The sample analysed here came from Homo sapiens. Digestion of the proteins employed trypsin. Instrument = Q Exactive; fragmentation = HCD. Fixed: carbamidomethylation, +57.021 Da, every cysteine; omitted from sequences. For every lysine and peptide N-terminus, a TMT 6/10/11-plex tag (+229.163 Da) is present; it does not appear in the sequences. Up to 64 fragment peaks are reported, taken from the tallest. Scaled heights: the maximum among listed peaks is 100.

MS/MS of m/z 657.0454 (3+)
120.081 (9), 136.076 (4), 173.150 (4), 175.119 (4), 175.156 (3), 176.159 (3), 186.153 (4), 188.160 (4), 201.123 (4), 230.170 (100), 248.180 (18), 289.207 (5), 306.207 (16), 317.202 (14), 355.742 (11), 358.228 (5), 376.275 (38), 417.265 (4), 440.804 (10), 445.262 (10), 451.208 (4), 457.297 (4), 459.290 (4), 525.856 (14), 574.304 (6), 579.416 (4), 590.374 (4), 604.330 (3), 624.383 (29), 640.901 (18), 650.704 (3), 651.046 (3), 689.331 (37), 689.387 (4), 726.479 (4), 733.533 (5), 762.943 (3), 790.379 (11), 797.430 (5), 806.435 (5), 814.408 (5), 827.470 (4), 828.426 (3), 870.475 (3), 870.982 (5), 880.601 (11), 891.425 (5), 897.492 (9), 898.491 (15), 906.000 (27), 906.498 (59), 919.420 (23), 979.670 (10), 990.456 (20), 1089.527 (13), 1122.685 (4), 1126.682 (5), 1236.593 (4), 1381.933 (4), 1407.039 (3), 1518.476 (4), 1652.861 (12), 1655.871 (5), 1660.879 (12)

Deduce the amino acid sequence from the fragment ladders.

The precursor's neutral mass is 1968.114 Da, given m/z 657.0454 and charge 3+.

y ladder, read from the C-terminal end, beginning with water plus a proton (19.018):
y1 376.275: +357.257 = K(+229.16)
y2 733.533: +357.258 = K(+229.16)
y3 880.601: +147.068 = F
y4 979.670: +99.069 = V
MH+ - last y ion: 989.45 = residues left unassigned

b ladder, starting at 1.007 for a proton, read from the N-terminus:
b1 317.202: +316.195 = S with the terminal +229.16
b2 445.262: +128.060 = Q
b3 574.304: +129.042 = E
b4 689.331: +115.027 = D
b5 790.379: +101.048 = T
b6 919.420: +129.041 = E
b7 990.456: +71.036 = A
b8 1089.527: +99.071 = V
b9 1236.593: +147.066 = F
Remainder from the last b ion to MH+ minus water: 714.52 = a mass that would fit K(+229.16) + K(+229.16)

Spectrum assigned to SQEDTEAVFKK (calc. 1968.114 Da).

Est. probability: 99%
Fragment annotation:
- 120.081: imm F
- 230.170: whole tag
- 289.207: a1
- 317.202: b1
- 376.275: y1
- 417.265: a2
- 440.804: y3++
- 445.262: b2
- 525.856: y5++
- 574.304: b3
- 590.374: y6++
- 640.901: y7++
- 651.046: prec-H2O+++
- 689.331: b4
- 733.533: y2
- 762.943: y9++
- 790.379: b5
- 797.430: b10++
- 880.601: y3
- 891.425: a6
- 919.420: b6
- 979.670: y4
- 990.456: b7
- 1089.527: b8
- 1236.593: b9